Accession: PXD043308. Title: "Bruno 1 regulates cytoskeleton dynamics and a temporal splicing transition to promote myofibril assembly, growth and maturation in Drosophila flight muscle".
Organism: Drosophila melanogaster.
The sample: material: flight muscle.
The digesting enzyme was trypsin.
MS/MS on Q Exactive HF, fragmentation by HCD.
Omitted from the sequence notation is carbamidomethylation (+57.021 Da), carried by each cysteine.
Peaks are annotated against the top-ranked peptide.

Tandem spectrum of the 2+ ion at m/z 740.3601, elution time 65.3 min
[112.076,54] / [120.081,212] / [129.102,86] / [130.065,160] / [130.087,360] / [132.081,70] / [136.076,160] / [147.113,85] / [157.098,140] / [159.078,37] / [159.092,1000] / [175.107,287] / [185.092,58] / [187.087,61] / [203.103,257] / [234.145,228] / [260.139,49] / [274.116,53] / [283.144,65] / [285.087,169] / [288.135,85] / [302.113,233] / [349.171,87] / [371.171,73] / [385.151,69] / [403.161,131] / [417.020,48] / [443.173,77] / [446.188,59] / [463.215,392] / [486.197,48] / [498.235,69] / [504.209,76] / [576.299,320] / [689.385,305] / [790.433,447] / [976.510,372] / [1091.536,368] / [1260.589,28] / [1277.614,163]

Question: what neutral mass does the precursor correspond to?
1478.706 Da, obtained as 2 × (m/z − 1.00728).

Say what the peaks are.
{"y1+": 147.11, "y2+": 234.15, "y3+": 349.17, "y4+": 463.22, "y5+": 576.30, "y6+": 689.39, "y7+": 790.43, "y8+": 976.51, "y9+": 1091.54, "y10+": 1277.61, "b2+": 203.10, "b4+": 504.21, "y1-H2O+": 129.10, "y1-NH3+": 130.09, "y4-NH3+": 446.19, "y10-NH3+": 1260.59, "b2-H2O+": 185.09, "b3-H2O+": 371.17, "b4-H2O+": 486.20, "a2+": 175.11, "TW-CO internal": 260.14, "WD-CO internal": 274.12, "TW internal": 288.14, "WD internal": 302.11, "TWD-H2O internal": 385.15, "TWD internal": 403.16, "imm. W": 159.09}

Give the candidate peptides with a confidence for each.
1) TTWDWTLINDSK: 0.99

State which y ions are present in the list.
y1, y2, y3, y4, y5, y6, y7, y8, y9 and y10.